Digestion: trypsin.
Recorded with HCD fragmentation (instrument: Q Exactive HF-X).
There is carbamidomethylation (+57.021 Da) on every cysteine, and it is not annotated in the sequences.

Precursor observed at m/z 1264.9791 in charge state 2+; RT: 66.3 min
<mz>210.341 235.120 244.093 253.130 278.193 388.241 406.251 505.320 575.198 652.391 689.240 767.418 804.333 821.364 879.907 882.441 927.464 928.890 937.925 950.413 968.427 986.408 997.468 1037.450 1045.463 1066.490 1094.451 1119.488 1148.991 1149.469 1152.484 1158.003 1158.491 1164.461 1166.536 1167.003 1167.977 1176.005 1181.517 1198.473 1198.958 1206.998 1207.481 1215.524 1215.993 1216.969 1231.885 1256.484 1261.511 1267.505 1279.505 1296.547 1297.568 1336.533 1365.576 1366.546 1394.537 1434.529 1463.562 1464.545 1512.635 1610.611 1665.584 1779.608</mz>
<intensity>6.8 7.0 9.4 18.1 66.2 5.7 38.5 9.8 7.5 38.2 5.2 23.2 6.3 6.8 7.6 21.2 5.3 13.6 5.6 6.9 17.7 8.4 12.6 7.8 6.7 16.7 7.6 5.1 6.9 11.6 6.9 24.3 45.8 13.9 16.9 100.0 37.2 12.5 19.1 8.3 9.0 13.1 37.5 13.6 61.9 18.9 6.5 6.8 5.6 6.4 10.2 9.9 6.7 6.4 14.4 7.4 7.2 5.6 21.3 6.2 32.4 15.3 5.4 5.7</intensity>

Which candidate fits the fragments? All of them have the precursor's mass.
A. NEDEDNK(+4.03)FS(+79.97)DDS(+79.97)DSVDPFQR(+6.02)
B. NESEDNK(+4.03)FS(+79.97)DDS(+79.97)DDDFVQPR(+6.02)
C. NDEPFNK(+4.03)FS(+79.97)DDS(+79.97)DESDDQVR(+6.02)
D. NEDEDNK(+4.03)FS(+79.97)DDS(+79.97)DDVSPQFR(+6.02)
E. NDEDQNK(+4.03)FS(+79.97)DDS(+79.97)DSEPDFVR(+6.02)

Candidate B, NESEDNK(+4.03)FS(+79.97)DDS(+79.97)DDDFVQPR(+6.02). Looking at matched b and y ions, we get 3 for A, 15 for B, 0 for C, 2 for D and 0 for E.

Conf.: 0.99
Peaks accounted for: 244.093 -> b2, 278.193 -> y2, 388.241 -> y3-H2O, 406.251 -> y3, 505.320 -> y4, 575.198 -> b5, 652.391 -> y5, 689.240 -> b6, 767.418 -> y6, 804.333 -> b7-NH3, 821.364 -> b7, 882.441 -> y7, 928.890 -> y15-H3PO4++, 950.413 -> b8-H2O, 968.427 -> b8, 986.408 -> y16-H3PO4++, 997.468 -> y8, 1037.450 -> b9-H3PO4, 1066.490 -> y9-H3PO4, 1094.451 -> y18-H3PO4++, 1152.484 -> b10-H3PO4, 1164.461 -> y9, 1181.517 -> y10-H3PO4, 1198.958 -> y19-H2O++, 1215.993 -> prec-H3PO4++, 1267.505 -> b11-H3PO4, 1279.505 -> y10, 1296.547 -> y11-H3PO4, 1394.537 -> y11, 1463.562 -> y12-H3PO4, 1610.611 -> y13-H3PO4, 1779.608 -> b15-H3PO4